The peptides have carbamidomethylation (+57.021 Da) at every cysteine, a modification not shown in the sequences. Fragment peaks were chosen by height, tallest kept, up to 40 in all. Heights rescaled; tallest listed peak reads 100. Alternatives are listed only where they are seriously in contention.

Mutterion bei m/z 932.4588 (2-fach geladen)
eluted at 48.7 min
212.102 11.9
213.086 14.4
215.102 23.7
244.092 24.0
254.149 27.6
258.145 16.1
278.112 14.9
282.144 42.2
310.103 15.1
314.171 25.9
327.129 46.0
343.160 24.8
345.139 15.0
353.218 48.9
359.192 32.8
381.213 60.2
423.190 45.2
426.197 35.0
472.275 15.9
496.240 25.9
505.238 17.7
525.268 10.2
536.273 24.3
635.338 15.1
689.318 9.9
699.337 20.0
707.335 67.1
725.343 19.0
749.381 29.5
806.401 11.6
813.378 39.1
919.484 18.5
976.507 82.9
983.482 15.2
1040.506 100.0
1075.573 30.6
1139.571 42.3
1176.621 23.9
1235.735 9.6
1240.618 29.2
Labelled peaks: {"423.190": "y3 +M[Oxidation]EK", "536.273": "y4 +L", "699.337": "y5 +Y", "813.378": "y6 +N", "983.482": "y8 +GI", "1040.506": "y9 +G", "1139.571": "y10 +V", "1240.618": "y11 +T", "282.144": "b3 +[Gln->pyro-Glu]-QAV", "381.213": "b4 +V", "496.240": "b5 +D", "725.343": "b7 +QT", "258.145": "y2-18", "359.192": "y3-64", "472.275": "y4-64", "635.338": "y5-64", "749.381": "y6-64", "919.484": "y8-64", "976.507": "y9-64", "1075.573": "y10-64", "1176.621": "y11-64", "707.335": "b7-18", "806.401": "b8-18", "254.149": "a3", "353.218": "a4", "215.102": "int VD", "244.092": "int DQ", "278.112": "int NY", "314.171": "int VVD", "327.129": "int DQT-18", "343.160": "int VDQ", "345.139": "int DQT"}
Sequences that fit:
#1 [Gln->pyro-Glu]-QAVVDQTVGGINYLM[Oxidation]EK | 99%
Calculated monoisotopic mass: 1862.9084 Da | Intensity explained: 90% | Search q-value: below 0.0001 | From protein: Dihydrolipoyl dehydrogenase (Fjoh_2133, A5FI10) | Species: Flavobacterium johnsoniae | Residues whose order the peaks leave open: Q1-V3, G10-I11, M15-K17

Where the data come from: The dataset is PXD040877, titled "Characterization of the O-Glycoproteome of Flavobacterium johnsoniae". Sample: Flavobacterium johnsoniae UW101. Experimental condition: strain: UW101; extract: SDS-PAGE gel bands, trypsin digest. The protease used was trypsin. The spectra were recorded on Orbitrap Fusion Lumos.